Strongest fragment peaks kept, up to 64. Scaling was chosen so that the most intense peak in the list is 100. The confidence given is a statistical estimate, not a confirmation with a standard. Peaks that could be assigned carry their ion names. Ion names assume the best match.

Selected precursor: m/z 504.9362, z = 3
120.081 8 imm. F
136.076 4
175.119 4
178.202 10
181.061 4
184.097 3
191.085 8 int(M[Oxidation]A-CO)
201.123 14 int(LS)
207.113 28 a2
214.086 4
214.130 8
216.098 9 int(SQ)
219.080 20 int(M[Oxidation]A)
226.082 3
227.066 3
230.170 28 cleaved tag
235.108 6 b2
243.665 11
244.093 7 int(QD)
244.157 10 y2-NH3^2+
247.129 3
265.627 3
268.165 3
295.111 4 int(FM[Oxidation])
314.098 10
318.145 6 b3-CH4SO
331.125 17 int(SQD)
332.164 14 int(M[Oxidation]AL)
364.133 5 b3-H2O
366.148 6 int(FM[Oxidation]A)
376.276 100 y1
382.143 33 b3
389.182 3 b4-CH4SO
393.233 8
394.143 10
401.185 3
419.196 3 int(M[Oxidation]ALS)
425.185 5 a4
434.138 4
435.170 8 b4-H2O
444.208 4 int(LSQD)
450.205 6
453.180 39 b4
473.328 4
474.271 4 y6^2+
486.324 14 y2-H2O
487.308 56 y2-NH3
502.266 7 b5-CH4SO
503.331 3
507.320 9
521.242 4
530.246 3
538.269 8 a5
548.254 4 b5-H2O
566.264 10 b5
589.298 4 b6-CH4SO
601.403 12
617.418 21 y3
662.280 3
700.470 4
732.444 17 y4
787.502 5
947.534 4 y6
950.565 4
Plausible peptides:
1. SFM[Oxidation]ALSQDIQK[TMT6plex]: confident
Matched intensity: 77% | Cleavages seen: 7 of 10 | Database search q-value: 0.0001 | Protein: Caprin-1 (Caprin1, Q60865) | Position in protein: 113-123 | Organism: Mus musculus | Neutral mass: 1511.787 Da | Residues the ladder does not order: S1-F2, S6-Q7, I9-Q10

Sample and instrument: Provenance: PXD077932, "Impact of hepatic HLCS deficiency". Taxon: Mus musculus. The sample: run type: fraction series; material: liver; genotype: Hlcs floxed; time: 24 h fasted; tmt mix: eGFP-injected control and iCre-injected Hlcs liver knockout; fraction: 17. Enzyme: trypsin. Run on Orbitrap Fusion Lumos, fragmented with HCD.